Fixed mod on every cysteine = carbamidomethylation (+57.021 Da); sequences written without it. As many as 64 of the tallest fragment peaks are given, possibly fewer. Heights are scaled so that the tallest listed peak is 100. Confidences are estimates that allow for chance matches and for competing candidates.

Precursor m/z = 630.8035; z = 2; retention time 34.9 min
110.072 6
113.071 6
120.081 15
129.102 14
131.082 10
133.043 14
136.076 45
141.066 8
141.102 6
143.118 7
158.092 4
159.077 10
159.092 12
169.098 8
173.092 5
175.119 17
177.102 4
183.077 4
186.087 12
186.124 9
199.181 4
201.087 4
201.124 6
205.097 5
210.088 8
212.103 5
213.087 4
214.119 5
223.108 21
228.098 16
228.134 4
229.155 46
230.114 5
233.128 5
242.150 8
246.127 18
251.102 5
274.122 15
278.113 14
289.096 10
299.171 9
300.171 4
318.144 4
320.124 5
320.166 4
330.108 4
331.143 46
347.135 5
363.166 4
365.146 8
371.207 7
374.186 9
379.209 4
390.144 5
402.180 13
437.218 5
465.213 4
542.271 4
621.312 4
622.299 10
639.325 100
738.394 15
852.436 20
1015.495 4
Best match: ASSYNVPYGFR, very strong
Modifications: none | Molecular formula: C58H81N15O17 | Monoisotopic mass: 1259.5935 Da | Mass error: -0.8 ppm | Matched intensity: 41% | Bond coverage: 8 of 10 | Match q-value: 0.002 | Stretches of unproven order: A1-S2, G9-F10
Peak assignments: imm(F) 120.081, a2 131.082, imm(Y) 136.076, b2-H2O 141.066, y1-NH3 158.092, b2 159.077, y1 175.119, b3-H2O 228.098, PYG internal 318.144, y5(2+) 320.166, SYN-H2O internal 347.135, SYN internal 365.146, y3 379.209, PYGF internal 465.213, y4 542.271, y5 639.325, y6 738.394, y7 852.436, y8 1015.495

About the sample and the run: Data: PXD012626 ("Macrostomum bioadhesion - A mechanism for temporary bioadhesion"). The biological material was derived from Macrostomum lignano. Experimental condition: strain: DV1. Digested with trypsin. Measured on Q Exactive (HCD).